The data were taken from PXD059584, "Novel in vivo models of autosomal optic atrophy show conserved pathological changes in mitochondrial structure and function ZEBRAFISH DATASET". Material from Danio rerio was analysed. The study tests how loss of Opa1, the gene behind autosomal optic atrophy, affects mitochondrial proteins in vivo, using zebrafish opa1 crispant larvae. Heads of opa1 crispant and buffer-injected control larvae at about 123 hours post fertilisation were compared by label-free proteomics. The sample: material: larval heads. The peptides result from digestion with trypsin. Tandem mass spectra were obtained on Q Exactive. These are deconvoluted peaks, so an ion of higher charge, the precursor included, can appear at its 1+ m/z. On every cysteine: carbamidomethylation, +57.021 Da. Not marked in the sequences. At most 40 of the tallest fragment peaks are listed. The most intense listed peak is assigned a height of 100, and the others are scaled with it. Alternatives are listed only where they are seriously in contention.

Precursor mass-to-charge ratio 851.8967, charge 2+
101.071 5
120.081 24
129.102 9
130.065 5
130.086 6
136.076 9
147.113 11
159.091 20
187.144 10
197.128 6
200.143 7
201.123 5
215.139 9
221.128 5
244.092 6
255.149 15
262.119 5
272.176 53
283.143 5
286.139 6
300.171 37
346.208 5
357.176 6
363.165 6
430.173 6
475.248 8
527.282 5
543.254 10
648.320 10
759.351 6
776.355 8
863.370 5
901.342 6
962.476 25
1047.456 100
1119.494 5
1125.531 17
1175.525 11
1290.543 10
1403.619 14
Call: WLLDGAPSSGEDEAQK (0.99)
Mods: none | Monoisotopic mass: 1701.7846 Da | Error: -3.4 ppm | Cleavages seen: 9 of 15 | From protein: Paralemmin 1b isoform X1 (palm1b, A0AC58GIN9) | Species: Danio rerio | Precursor neutral mass: 1701.779 Da
Ion assignments:
101.071 5 immonium Q
120.081 24 unknown
129.102 9 y_1-H2O
130.065 5 unknown
130.086 6 y_1-NH3
136.076 9 unknown
147.113 11 y_1
159.091 20 immonium W
187.144 10 unknown
197.128 6 unknown
200.143 7 unknown
201.123 5 unknown
215.139 9 unknown
221.128 5 unknown
244.092 6 int. DGA
255.149 15 unknown
262.119 5 unknown
272.176 53 a_2
283.143 5 unknown
286.139 6 int. LDG
300.171 37 b_2
346.208 5 y_3
357.176 6 int. LDGA
363.165 6 unknown
430.173 6 unknown
475.248 8 y_4
527.282 5 unknown
543.254 10 unknown
648.320 10 unknown
759.351 6 unknown
776.355 8 y_7
863.370 5 y_8
901.342 6 unknown
962.476 25 unknown
1047.456 100 y_10
1119.494 5 unknown
1125.531 17 unknown
1175.525 11 y_12
1290.543 10 y_13
1403.619 14 y_14